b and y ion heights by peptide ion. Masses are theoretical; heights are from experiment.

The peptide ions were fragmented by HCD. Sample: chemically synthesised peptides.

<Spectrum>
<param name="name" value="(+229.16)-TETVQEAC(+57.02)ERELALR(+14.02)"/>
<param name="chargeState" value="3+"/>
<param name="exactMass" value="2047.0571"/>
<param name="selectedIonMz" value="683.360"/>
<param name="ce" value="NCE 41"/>
<mz_array>189.135 302.219 331.218 373.256 386.245 450.767 460.260 486.340 530.782 561.308 566.301 615.382 630.822 660.377 694.851 717.348 744.385 771.484 781.870 788.435 794.909 838.412 859.431 873.930 917.478 930.472 988.515 1277.588 1675.816</mz_array>
<intensity_array>1.000 0.080 0.130 0.110 0.130 0.040 0.260 0.180 0.020 0.460 0.240 0.130 0.020 0.280 0.030 0.040 0.040 0.010 0.070 0.140 0.060 0.080 0.040 0.090 0.090 0.030 0.040 0.010 0.010</intensity_array>
<ion>"y_1" "y_2" "b_1" "y_3" "y_6++" "y_7++" "b_2" "y_4" "y_8++" "b_3" "y_9++" "y_5" "y_10++" "b_4" "y_11++" "b_10++" "y_12++" "y_6" "b_11++" "b_5" "y_13++" "b_12++" "y_14++" "b_13++" "b_6" "b_14++" "b_7" "b_9" "b_12"</ion>
</Spectrum>

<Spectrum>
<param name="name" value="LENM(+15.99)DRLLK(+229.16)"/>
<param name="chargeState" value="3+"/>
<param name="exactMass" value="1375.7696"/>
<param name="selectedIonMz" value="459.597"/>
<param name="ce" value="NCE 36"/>
<mz_array>243.134 376.276 379.776 437.290 489.360 510.807 567.829 602.444 632.350 775.340</mz_array>
<intensity_array>0.244 0.708 0.537 0.268 0.415 0.146 1.000 0.268 0.805 0.024</intensity_array>
<ion>"b_2" "y_1" "y_4++" "y_5++" "y_2" "y_6++" "y_7++" "y_3" "y_8++" "b_6"</ion>
</Spectrum>

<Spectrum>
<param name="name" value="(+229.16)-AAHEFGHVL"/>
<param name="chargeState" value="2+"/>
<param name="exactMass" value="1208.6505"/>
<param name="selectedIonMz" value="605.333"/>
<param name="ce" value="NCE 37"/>
<mz_array>132.102 231.170 301.207 319.677 368.229 372.244 393.211 421.722 425.251 490.251 509.303 539.785 572.319 638.346 785.414 842.436 979.495</mz_array>
<intensity_array>0.020 0.060 0.110 0.300 0.090 0.260 0.160 0.410 0.040 0.780 0.400 0.100 0.020 0.620 0.440 1.000 0.030</intensity_array>
<ion>"y_1" "y_2" "b_1" "b_4++" "y_3" "b_2" "b_5++" "b_6++" "y_4" "b_7++" "b_3" "b_8++" "y_5" "b_4" "b_5" "b_6" "b_7"</ion>
</Spectrum>

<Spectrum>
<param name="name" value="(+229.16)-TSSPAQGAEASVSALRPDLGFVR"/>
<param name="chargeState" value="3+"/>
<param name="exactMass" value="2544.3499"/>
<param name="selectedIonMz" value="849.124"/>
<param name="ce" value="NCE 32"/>
<mz_array>175.119 505.282 591.361 744.420 803.441 978.005 1021.045 1108.077 1186.126</mz_array>
<intensity_array>0.400 0.200 0.800 0.200 0.200 1.000 0.400 0.200 0.200</intensity_array>
<ion>"y_1" "b_3" "y_5" "y_14++" "y_7" "b_18++" "y_20++" "y_22++" "b_22++"</ion>
</Spectrum>

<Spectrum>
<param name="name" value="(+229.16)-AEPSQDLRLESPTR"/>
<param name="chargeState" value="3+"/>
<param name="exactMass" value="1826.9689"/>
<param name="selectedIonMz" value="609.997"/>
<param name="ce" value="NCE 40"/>
<mz_array>175.119 276.167 301.207 373.219 429.743 430.250 460.251 486.285 527.303 543.799 563.806 589.294 614.335 620.348 651.344 684.870 699.870 702.378 728.386 742.393 764.392 827.436 857.420 970.504</mz_array>
<intensity_array>0.450 0.020 0.200 0.080 0.040 0.660 0.310 1.000 0.040 0.020 0.050 0.160 0.110 0.020 0.010 0.120 0.190 0.280 0.100 0.060 0.020 0.070 0.480 0.020</intensity_array>
<ion>"y_1" "y_2" "b_1" "y_3" "y_7++" "b_2" "y_4" "y_8++" "b_3" "y_9++" "b_8++" "y_5" "b_4" "b_9++" "y_11++" "b_10++" "y_12++" "y_6" "b_11++" "b_5" "y_13++" "b_13++" "b_6" "b_7"</ion>
</Spectrum>

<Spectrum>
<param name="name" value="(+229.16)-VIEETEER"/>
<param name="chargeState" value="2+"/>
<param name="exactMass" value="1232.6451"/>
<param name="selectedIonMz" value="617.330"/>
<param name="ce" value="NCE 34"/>
<mz_array>175.119 304.162 329.239 442.323 534.252 571.365 663.294 700.408 792.337 801.456 905.421 930.498 1059.541</mz_array>
<intensity_array>0.830 1.000 0.400 0.170 0.250 0.310 0.170 0.360 0.160 0.190 0.500 0.710 0.380</intensity_array>
<ion>"y_1" "y_2" "b_1" "b_2" "y_4" "b_3" "y_5" "b_4" "y_6" "b_5" "y_7" "b_6" "b_7"</ion>
</Spectrum>

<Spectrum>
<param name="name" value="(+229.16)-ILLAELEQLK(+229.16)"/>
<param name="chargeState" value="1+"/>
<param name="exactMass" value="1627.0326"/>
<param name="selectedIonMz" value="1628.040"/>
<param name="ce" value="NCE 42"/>
<mz_array>343.254 376.276 456.338 489.360 569.422 617.418 640.460 746.461 769.502 882.586 1011.629</mz_array>
<intensity_array>1.000 0.280 0.970 0.100 0.680 0.090 0.440 0.050 0.510 0.100 0.090</intensity_array>
<ion>"b_1" "y_1" "b_2" "y_2" "b_3" "y_3" "b_4" "y_4" "b_5" "b_6" "b_7"</ion>
</Spectrum>

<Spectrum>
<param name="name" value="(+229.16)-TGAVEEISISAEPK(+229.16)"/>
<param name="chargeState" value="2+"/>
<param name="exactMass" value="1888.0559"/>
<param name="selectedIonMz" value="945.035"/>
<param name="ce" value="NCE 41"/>
<mz_array>331.218 376.276 388.239 459.276 473.328 558.345 602.371 666.366 673.408 687.387 760.440 816.430 873.524 929.514 960.556 1016.546 1073.640 1129.630 1216.662</mz_array>
<intensity_array>0.130 0.370 0.160 0.420 1.000 0.230 0.050 0.010 0.050 0.250 0.090 0.340 0.030 0.100 0.040 0.100 0.010 0.020 0.020</intensity_array>
<ion>"b_1" "y_1" "b_2" "b_3" "y_2" "b_4" "y_3" "y_10++" "y_4" "b_5" "y_5" "b_6" "y_6" "b_7" "y_7" "b_8" "y_8" "b_9" "b_10"</ion>
</Spectrum>

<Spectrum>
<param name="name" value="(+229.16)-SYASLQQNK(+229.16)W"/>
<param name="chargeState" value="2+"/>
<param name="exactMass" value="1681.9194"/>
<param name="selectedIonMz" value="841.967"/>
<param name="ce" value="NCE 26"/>
<mz_array>551.303 739.922 751.419 804.457 879.477 932.515 1132.631 1203.668</mz_array>
<intensity_array>0.200 1.000 0.200 0.200 0.200 0.200 0.200 0.200</intensity_array>
<ion>"b_3" "b_9++" "b_5" "y_4" "b_6" "y_5" "y_7" "y_8"</ion>
</Spectrum>

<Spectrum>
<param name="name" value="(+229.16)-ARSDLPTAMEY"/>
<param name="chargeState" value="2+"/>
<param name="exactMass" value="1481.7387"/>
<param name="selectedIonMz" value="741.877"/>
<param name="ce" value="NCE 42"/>
<mz_array>182.081 301.207 311.124 386.729 435.256 457.308 485.780 521.298 544.340 586.818 651.340 659.367 772.451 869.504 970.552 1041.589</mz_array>
<intensity_array>0.268 0.056 0.014 0.197 0.310 0.085 0.549 0.254 0.056 0.042 0.014 1.000 0.197 0.028 0.183 0.127</intensity_array>
<ion>"y_1" "b_1" "y_2" "b_5++" "b_6++" "b_2" "b_7++" "b_8++" "b_3" "b_9++" "b_10++" "b_4" "b_5" "b_6" "b_7" "b_8"</ion>
</Spectrum>